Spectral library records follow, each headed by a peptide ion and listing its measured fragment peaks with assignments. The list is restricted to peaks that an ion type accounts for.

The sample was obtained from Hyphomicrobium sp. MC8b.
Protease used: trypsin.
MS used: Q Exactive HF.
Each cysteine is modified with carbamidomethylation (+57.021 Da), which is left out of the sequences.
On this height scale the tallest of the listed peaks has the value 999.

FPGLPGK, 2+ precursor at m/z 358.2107
70.066 744 imm. P
84.081 157 imm. K-NH3
86.097 112 imm. L/I
120.081 999 imm. F
127.087 40 internal PG-CO
129.102 159 y1-H2O+
130.086 95 y1-NH3+
147.113 177 y1+
155.081 295 internal PG
186.124 47 y2-H2O+
204.134 230 y2+
217.133 55 a2+
245.130 14 b2+
268.166 101 internal PGL
283.177 57 y3-H2O+
284.676 253 y6++
301.187 922 y3+
302.151 31 b3+
414.272 17 y4+
422.240 12 internal PGLPG
471.293 107 y5+
568.347 41 y6+
Confidence in the match: near certain, 99%

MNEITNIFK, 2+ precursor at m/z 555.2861
84.081 109 imm. K-NH3
86.097 210 imm. L/I
87.056 54 imm. N
102.055 19 imm. E
104.053 999 imm. M
120.081 132 imm. F
129.102 150 y1-H2O+
130.086 92 y1-NH3+
147.113 210 y1+
197.128 45 internal IT-H2O
198.087 46 internal TN-H2O
200.139 62 internal NI-CO
215.139 29 internal IT
216.098 355 internal TN
218.096 24 a2+
226.081 69 internal NE-H2O
228.134 28 internal NI
229.064 174 b2-NH3+
243.133 20 internal EI
244.092 170 internal NE
246.091 276 b2+
276.170 57 y2-H2O+
294.181 390 y2+
311.171 73 internal ITN-H2O
329.182 236 internal ITN
357.175 52 internal NEI
358.105 91 b3-NH3+
375.133 97 b3+
407.267 88 y3+
458.227 77 internal NEIT
521.308 77 y4+
622.355 297 y5+
735.438 111 y6+
846.468 22 y7-H2O+
864.481 80 y7+
961.503 22 y8-NH3+
Confidence in the match: near certain, 99%

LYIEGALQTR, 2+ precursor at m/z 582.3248
84.045 25 imm. E-H2O
86.097 977 imm. L/I
101.071 23 imm. Q
136.076 848 imm. Y
158.092 22 y1-NH3+
175.119 192 y1+
215.139 109 internal IE-CO
242.149 62 internal LQ
243.134 99 internal IE
249.159 999 a2+
276.165 77 y2+
277.154 434 b2+
300.155 19 internal IEG
371.192 27 internal IEGA
387.196 24 y3-NH3+
390.235 20 b3+
404.225 26 y3+
517.309 83 y4+
588.346 63 y5+
645.367 661 y6+
756.395 68 y7-H2O+
774.409 610 y7+
887.493 557 y8+
Confidence in the match: near certain, 99%

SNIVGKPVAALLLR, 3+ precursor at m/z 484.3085
157.133 23 internal AL-CO
158.092 22 y1-NH3+
169.133 225 internal PV-CO
174.087 69 a2+
175.119 206 y1+
184.071 19 b2-H2O+
185.056 128 b2-NH3+
185.128 25 internal AL
186.123 456 internal GK
197.128 123 internal PV
199.180 55 internal LL-CO
200.139 23 internal NI-CO
202.082 759 b2+
227.175 43 internal LL
228.132 14 internal NI
256.165 24 internal AAL
268.166 86 internal PVA
271.176 52 y2-NH3+
285.191 47 internal VGK
287.171 14 a3+
288.201 88 y2+
298.139 17 b3-NH3+
315.167 99 b3+
339.201 72 internal PVAA
382.242 14 internal VGKP
384.257 64 y3-NH3+
397.207 13 b4-NH3+
401.286 187 y3+
426.785 61 y8++
452.286 59 internal PVAAL
514.370 150 y4+
565.369 60 internal PVAALL
585.409 160 y5+
656.445 408 y6+
755.512 148 y7+
835.541 18 y8-NH3+
852.565 999 y8+
1037.680 66 y10+
Confidence in the match: near certain, 99%